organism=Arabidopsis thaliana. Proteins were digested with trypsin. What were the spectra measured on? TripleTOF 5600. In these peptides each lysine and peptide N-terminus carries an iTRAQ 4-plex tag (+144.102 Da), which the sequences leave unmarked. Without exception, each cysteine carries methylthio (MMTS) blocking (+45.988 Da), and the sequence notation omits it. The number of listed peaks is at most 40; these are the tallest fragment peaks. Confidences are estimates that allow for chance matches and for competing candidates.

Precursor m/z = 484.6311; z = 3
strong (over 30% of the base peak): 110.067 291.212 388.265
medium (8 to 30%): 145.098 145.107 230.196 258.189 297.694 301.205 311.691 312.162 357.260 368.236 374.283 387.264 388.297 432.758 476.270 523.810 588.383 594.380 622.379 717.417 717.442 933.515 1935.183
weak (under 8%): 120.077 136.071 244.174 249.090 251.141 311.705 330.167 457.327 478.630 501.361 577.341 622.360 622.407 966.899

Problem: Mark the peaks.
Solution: y2 388.265, y1 291.212, b4 622.379, b7-H2O 933.515, y4 588.383, b6++ 432.758, whole tag 145.107, b5++ 368.236, y5 717.417, b2 357.260, b1 258.189, a4 594.380, b8-H2O++ 523.810, b5-H2O 717.442, b7++ 476.270, b4++ 311.691, a1 230.196, parent-H2O+++ 478.630, y3 501.361, a3 457.327

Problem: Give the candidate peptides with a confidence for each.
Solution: IVQHLESIPK
Chance of being right: 99%